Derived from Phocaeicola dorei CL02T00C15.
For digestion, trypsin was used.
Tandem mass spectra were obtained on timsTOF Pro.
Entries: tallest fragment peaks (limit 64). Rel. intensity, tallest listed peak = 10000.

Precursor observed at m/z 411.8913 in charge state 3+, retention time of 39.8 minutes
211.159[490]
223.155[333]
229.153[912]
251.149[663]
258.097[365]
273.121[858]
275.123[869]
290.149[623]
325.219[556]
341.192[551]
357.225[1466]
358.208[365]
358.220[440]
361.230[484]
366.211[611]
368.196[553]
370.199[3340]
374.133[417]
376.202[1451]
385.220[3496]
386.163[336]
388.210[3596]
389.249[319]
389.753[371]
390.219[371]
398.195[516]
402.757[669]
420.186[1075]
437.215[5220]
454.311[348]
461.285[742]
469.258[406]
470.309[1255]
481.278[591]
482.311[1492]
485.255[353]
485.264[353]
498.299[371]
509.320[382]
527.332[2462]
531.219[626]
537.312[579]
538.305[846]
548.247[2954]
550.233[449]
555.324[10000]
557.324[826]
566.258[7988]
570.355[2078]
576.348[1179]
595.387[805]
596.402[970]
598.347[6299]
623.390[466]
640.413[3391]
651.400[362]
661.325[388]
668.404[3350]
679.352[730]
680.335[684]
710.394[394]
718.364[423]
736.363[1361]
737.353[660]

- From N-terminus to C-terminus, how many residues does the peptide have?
  It contains 10 residues.

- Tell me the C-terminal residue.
  Arginine, written R.

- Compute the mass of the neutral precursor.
  1232.652 Da, calculated as (m/z − 1.00728) × 3.

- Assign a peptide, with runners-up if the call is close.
  RVELGLEFDR (high, 99%)

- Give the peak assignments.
  290.149 y2+; 437.215 y3+; 566.258 y4+; 679.352 y5+; 736.363 y6+; 385.220 b3+; 498.299 b4+; 555.324 b5+; 668.404 b6+; 273.121 y2-NH3+; 420.186 y3-NH3+; 548.247 y4-H2O+; 275.123 y4-NH3++; 661.325 y5-H2O+; 718.364 y6-H2O+; 368.196 b3-NH3+; 481.278 b4-NH3+; 537.312 b5-H2O+; 538.305 b5-NH3+; 390.219 b7-H2O++; 357.225 a3+; 470.309 a4+; 527.332 a5+; 640.413 a6+

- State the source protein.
  RagB/SusD family nutrient uptake outer membrane protein (KSU80_10255, A0AB35C7N0), residues 448 to 457; it is shared, with other genes numbering 4.

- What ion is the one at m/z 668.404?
  Ion: b6+. m/z: 668.404. Corresponds to the first 6 residues (RVELGL), charge 1+.

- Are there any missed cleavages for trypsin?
  The sequence shows 1: after R1.